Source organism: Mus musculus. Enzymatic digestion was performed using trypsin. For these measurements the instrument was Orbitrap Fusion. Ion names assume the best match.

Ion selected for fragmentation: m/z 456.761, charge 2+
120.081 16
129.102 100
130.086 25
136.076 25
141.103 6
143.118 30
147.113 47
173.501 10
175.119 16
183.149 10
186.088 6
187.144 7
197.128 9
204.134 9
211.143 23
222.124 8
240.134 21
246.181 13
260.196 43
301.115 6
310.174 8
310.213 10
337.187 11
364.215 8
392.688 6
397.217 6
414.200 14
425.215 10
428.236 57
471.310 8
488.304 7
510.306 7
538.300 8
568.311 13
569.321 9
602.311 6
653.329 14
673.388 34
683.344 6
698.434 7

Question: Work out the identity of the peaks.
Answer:
ion	m/z
y1-H2O	129.102
y1-NH3	130.086
y1	147.113
internal GGA	186.088
b2-H2O	222.124
b2	240.134
y2	260.196
a5	397.217
b5	425.215
y4	488.304
a6	510.306
b6	538.300
b7	653.329
y7	673.388

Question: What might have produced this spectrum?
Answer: [Gln->pyro-Glu]-QKGGALDIK
Assignment confidence: almost certain, 99%
Other contenders: n/a

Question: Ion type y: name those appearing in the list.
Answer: y1, y2, y4 and y7.

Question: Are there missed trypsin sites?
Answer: missed=1; after K2.